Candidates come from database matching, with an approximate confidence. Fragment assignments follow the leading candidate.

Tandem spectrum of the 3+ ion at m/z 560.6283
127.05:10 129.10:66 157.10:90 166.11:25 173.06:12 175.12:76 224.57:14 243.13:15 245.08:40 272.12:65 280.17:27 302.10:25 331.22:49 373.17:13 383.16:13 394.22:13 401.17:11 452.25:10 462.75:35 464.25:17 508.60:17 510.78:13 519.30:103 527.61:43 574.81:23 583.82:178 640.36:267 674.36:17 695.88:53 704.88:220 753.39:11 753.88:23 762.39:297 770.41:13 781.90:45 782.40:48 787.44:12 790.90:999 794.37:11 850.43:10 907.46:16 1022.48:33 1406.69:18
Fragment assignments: 129.10 [a2+], 157.10 [b2+], 166.11 [y2++], 173.06 [int(GD)], 175.12 [y1+], 243.13 [int(EL)], 245.08 [int(DE)], 272.12 [b3+], 280.17 [y4++], 302.10 [int(GDE)], 331.22 [y2+], 373.17 [a4+], 383.16 [b4-H2O+], 394.22 [y6++], 401.17 [b4+], 462.75 [y7++], 508.60 [y12+++], 510.78 [y8-NH3++], 519.30 [y8++], 527.61 [y13+++], 574.81 [y9-H2O++], 583.82 [y9++], 640.36 [y10++], 674.36 [y5+], 695.88 [y11-H2O++], 704.88 [y11++], 753.39 [b13++], 753.88 [y12-NH3++], 762.39 [y12++], 781.90 [y13-H2O++], 782.40 [y13-NH3++], 787.44 [y6+], 790.90 [y13++]
Peptide matches: {"VGDELELHIDVERR": 0.99}
Chemical formula: C71H118N22O25
Mass error: -0.5 ppm
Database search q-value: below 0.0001

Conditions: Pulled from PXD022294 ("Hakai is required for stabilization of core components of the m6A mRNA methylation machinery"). The sample under study is from Drosophila melanogaster. Conditions of this sample: strain: S2R+; material: cells; genotype: control knockdown (lacZ dsRNA). Digestion: trypsin. Acquisition: HCD on Q Exactive Plus.